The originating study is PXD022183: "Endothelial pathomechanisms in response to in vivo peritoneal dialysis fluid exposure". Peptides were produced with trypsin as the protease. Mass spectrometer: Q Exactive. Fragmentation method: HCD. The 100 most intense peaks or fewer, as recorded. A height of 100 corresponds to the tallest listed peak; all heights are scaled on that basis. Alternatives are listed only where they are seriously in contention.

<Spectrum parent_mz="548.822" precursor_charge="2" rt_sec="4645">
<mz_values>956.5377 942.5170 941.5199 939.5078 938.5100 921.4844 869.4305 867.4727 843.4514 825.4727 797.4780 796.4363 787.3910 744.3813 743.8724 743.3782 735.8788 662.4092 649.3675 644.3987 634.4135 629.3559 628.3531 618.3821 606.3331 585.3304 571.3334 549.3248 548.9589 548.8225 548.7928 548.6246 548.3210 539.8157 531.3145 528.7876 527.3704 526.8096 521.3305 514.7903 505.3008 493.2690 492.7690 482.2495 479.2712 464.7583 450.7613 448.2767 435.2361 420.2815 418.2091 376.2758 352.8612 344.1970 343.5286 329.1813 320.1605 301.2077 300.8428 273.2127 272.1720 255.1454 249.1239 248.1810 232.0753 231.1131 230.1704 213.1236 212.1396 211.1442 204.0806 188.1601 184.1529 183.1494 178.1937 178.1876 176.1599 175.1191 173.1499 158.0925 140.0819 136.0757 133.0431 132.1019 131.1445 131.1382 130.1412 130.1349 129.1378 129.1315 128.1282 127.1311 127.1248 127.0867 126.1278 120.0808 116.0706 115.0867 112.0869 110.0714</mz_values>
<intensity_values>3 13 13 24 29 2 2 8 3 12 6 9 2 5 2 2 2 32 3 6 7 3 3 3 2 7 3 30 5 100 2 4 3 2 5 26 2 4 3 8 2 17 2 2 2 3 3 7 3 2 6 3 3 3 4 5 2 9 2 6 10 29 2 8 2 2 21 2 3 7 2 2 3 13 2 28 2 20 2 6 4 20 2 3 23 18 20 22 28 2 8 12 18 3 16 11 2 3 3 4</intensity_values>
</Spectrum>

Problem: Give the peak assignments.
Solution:
mz,ion
548.8225,precursor^2+
662.4092,b4
549.3248,precursor^2+ isotope
255.1454,y2-17
129.1378,reporter
131.1445,reporter
130.1349,reporter
230.1704,whole tag
136.0757,imm(Y)
175.1191,y1
130.1412,reporter
131.1382,reporter
127.1248,reporter
126.1278,reporter
825.4727,b5
127.1311,reporter
120.0808,imm(F)
272.1720,y2
796.4363,y6
301.2077,b1
128.1282,reporter
634.4135,a4
448.2767,b2
273.2127,a1
797.4780,a5
644.3987,b4-18
418.2091,y3-17
158.0925,y1-17
531.3145,b3-18
521.3305,a3
649.3675,y5
112.0869,imm(R-17)
435.2361,y3
129.1315,reporter
539.8157,precursor-18^2+
420.2815,a2

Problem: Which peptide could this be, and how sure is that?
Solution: (tmt)-AFTLYPR - 85%

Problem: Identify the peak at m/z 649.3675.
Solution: The ion observed at m/z 649.3675 is y5. It represents the last 5 residues (TLYPR), charge 1+.

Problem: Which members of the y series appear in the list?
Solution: y1, y2, y3, y5 and y6.